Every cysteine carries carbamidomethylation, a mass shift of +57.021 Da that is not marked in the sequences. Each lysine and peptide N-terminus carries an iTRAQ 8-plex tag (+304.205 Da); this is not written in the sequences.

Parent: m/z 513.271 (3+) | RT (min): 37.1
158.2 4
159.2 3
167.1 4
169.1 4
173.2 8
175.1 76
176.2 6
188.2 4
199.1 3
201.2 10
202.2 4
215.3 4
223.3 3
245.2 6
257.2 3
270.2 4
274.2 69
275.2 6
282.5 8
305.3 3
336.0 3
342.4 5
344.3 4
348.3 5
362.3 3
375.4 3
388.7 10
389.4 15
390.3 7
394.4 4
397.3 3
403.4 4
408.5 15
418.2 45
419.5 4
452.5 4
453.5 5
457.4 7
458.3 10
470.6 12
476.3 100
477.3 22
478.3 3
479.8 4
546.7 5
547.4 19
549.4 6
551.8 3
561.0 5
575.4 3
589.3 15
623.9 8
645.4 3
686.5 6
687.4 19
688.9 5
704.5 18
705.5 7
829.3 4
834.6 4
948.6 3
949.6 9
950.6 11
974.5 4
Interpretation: LEGTEDLSDVR
Assignment confidence: very strong
Other candidates: nothing close
Calculated monoisotopic mass: 1536.7938 Da
Backbone bonds with an ion: 8 of 10
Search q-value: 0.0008
Precursor neutral mass: 1536.791 Da
Residues the ladder does not order: G3-E5
Assignments: y1 (175.1) | y2-NH3 (257.2) | y2 (274.2) | y3 (389.4) | y4-H2O (458.3) | y4 (476.3) | y4 M+1 (477.3) | b2 (547.4) | y10(2+) (561.0) | b8(2+) (575.4) | y5 (589.3) | b4-H2O (687.4) | y6 (704.5) | b6 (949.6)

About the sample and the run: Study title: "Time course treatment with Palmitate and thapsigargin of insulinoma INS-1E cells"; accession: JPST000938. This one is from Rattus rattus. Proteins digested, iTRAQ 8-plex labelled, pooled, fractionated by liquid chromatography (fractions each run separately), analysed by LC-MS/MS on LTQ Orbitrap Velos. Experimental condition: material: INS-1E insulinoma cells; strain: INS-1E. Digestion of the proteins employed trypsin. The mass spectrometer used was LTQ Orbitrap Velos, with CID as the fragmentation method. Fragment tolerance: 0.5 m/z.